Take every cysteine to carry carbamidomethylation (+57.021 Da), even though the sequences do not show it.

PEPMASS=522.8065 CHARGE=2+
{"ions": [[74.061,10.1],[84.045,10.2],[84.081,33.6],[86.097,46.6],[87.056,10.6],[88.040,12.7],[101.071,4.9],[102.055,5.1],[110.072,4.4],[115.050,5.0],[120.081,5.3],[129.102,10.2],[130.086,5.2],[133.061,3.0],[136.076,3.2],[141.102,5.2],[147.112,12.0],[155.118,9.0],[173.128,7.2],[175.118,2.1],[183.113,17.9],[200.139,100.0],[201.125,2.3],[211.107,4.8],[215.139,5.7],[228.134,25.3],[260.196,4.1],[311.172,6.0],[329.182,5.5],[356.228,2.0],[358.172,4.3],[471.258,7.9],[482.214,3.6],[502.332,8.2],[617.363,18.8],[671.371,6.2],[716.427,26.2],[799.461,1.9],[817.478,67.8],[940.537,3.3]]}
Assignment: NLTVDK[GG]LK
Assignment confidence: very strong
Modified residues: a diglycine remnant of ubiquitin on K6
Error: +0.9 ppm
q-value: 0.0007
Source protein: Activating signal cointegrator 1 complex subunit 3 (Ascc3, E9PZJ8)
Species: Mus musculus
Precursor neutral mass: 1043.598 Da
Peak assignments: y(1) (147.112); y(2) (260.196); y(3) (502.332); y(4) (617.363); y(5) (716.427); y(6) (817.478); b(2) (228.134); b(3) (329.182); y(1)-H2O (129.102); y(1)-NH3 (130.086); y(6)-H2O (799.461); b(2)-NH3 (211.107); b(3)-H2O (311.172); a(1) (87.056); a(2) (200.139); LT internal (215.139); K[GG]L internal (356.228); DK[GG] internal (358.172); DK[GG]L internal (471.258); imm(T) (74.061); imm(K-NH3) (84.081); imm(L/I) (86.097); imm(D) (88.040)

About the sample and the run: Organism: Mus musculus. Sample details: material: macrophages; treatment: lipopolysaccharide; extract: K-ε-GG ubiquitin remnant peptide enrichment. Peptides were generated by digestion with trypsin. Peptides were fragmented with HCD and the spectra were recorded on Q Exactive.